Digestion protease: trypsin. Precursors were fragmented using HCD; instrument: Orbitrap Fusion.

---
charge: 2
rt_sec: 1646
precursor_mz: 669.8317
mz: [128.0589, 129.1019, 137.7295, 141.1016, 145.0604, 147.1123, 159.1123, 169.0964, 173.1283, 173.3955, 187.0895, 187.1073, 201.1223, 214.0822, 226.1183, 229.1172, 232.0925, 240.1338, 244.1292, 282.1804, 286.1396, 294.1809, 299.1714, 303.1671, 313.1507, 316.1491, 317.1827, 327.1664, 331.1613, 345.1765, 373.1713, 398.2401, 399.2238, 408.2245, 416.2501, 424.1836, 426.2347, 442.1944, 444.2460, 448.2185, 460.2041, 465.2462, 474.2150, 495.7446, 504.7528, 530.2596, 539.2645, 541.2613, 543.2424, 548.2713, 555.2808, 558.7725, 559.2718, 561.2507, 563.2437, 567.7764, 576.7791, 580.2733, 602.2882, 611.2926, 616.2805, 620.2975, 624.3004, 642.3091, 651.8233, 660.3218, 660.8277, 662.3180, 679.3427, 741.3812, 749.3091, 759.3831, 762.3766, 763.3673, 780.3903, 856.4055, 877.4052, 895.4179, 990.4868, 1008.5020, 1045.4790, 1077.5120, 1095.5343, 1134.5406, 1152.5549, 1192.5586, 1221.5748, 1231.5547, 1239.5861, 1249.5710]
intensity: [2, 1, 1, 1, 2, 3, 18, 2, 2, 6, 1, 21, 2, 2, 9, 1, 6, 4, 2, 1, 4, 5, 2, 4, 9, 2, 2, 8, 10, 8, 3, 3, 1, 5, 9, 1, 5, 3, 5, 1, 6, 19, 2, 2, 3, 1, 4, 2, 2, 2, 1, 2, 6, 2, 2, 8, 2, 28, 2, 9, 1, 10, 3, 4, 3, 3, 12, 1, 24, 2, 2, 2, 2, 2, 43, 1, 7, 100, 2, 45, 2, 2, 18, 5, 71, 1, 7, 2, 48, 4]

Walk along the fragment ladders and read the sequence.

Taking the precursor at m/z 669.8317 with its charge of 2+, we get a neutral mass of 1337.649 Da.

The y series is read from the C-terminus and starts from water plus a proton (19.018):
y1 147.1123: +128.0945 = K
y2 294.1809: +147.0686 = F
y3 408.2245: +114.0436 = N
y4 465.2462: +57.0217 = G
y5 580.2733: +115.0271 = D
y6 679.3427: +99.0694 = V
y7 780.3903: +101.0476 = T
y8 895.4179: +115.0276 = perhaps D
y9 1008.5020: +113.0841 = L/I
y10 1095.5343: +87.0323 = S
y11 1152.5549: +57.0206 = G
y12 1239.5861: +87.0312 = S
What is left from the last y ion to MH+: 99.07 = V

b series, reading in from the N-terminus, initial value a proton (1.007):
b2 187.1073: +186.1000 = a gap that may be S + V (this step gives no order)
b3 244.1292: +57.0219 = G
b4 331.1613: +87.0321 = S
b5 444.2460: +113.0847 = L/I
b6 559.2718: +115.0258 = perhaps D
b7 660.3218: +101.0500 = T
b8 759.3831: +99.0613 = V
b 1045.4790: +286.0959 = residues not identified by this step
b 1192.5586: +147.0796 = F
From: last b ion; to: whole peptide (MH+ - H2O); difference: 128.09 = K

What the steps support is VSGSL<gap 115.0258>TVDGNFK; they leave the rest open. Any L could be I.

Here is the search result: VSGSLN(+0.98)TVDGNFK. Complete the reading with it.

N(+0.98) weighs 115.027, for the gap of 115.0258.
Peptide mass: 1337.646 Da (calculated).

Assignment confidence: 99%
Peak identities:
m/z 895.42: y8
m/z 1152.55: y11
m/z 1239.59: y12
m/z 1008.50: y9
m/z 780.39: y7
m/z 580.27: y5
m/z 679.34: y6
m/z 187.11: b2
m/z 465.25: y4
m/z 159.11: a2
m/z 1095.53: y10
m/z 660.83: prec-H2O²⁺
m/z 620.30: y12²⁺
m/z 331.16: b4
m/z 226.12: b3-H2O
m/z 416.25: a5
m/z 313.15: b4-H2O
m/z 611.29: y12-H2O²⁺
m/z 567.78: y11-H2O²⁺
m/z 345.18: SGSL internal
m/z 877.41: y8-H2O
m/z 1221.57: y12-H2O
m/z 232.09: SGS internal
m/z 559.27: b6
m/z 444.25: b5
m/z 1134.54: y11-H2O
m/z 294.18: y2
m/z 426.23: b5-H2O
m/z 408.22: y3
m/z 642.31: b7-H2O
m/z 539.26: y10-H2O²⁺
m/z 303.17: a4
m/z 660.32: b7
m/z 373.17: GSLN(+0.98) internal
m/z 147.11: y1
m/z 504.75: y9²⁺
m/z 541.26: b6-H2O
m/z 741.38: b8-H2O
m/z 990.49: y9-H2O
m/z 576.78: y11²⁺
m/z 548.27: y10²⁺
m/z 563.24: y5-NH3
m/z 173.13: SL-CO internal
m/z 495.74: y9-H2O²⁺
m/z 201.12: SL internal
m/z 763.37: y7-NH3
m/z 244.13: b3
m/z 759.38: b8
m/z 169.10: b2-H2O
m/z 145.06: SG internal
m/z 762.38: y7-H2O
m/z 214.08: SGS-H2O internal
m/z 316.15: SLN(+0.98) internal
m/z 1045.48: b11
m/z 856.41: b9-H2O
m/z 662.32: y6-NH3
m/z 229.12: LN(+0.98) internal
m/z 1192.56: b12
m/z 129.10: y1-H2O